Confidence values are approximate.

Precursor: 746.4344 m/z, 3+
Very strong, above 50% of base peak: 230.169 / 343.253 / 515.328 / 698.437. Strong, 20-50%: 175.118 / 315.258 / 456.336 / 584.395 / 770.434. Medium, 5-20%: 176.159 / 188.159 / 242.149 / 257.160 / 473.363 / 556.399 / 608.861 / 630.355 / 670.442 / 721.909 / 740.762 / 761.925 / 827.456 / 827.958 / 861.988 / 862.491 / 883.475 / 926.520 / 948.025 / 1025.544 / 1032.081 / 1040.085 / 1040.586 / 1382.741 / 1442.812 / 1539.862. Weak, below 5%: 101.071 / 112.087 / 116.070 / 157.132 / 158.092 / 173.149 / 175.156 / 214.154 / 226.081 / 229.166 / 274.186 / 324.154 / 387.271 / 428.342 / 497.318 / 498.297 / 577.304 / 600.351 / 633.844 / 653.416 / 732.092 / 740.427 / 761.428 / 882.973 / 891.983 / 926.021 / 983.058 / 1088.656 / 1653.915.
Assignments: none
Ranked matches: no reliable match
Precursor neutral mass: 2236.281 Da

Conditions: Species: Mus musculus. Sample conditions: material: CD4+ T cell blasts; extract: streptavidin affinity purification; mixed: p110δ-AviTag vs control pull-down, unstimulated vs TCR-stimulated. Protein cleavage by trypsin. How were the spectra acquired? On Q Exactive Plus, using HCD.